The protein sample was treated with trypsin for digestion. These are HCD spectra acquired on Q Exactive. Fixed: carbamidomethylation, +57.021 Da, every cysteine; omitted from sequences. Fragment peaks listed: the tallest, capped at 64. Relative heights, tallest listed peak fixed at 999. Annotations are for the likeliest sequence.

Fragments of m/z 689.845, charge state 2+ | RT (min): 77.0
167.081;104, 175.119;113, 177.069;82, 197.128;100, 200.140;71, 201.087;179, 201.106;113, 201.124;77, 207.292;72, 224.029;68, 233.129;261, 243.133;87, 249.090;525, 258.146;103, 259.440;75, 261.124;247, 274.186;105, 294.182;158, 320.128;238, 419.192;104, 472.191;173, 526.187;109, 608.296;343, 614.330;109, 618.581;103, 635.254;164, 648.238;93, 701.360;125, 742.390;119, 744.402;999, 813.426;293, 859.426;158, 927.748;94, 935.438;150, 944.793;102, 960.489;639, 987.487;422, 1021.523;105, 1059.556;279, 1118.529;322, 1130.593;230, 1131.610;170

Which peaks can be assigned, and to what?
[(175.119, "y1"), (274.186, "y2"), (614.330, "y5"), (742.390, "y6"), (813.426, "y7"), (960.489, "y8"), (1059.556, "y9"), (1130.593, "y10"), (249.090, "b2"), (320.128, "b3"), (419.192, "b4"), (701.360, "b7-CH4SO")]

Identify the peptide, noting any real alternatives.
{"M(ox)TAVFAQNPEVR": "very high, 99%"}

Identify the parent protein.
5-methyltetrahydropteroyltriglutamate--homocysteine methyltransferase (metE, O67606), residues 385 to 396.

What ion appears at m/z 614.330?
The m/z 614.330 peak is y5, meaning the last 5 residues (NPEVR), charge 1+.

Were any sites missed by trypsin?
No.

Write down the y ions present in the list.
y1, y2, y5, y6, y7, y8, y9 and y10.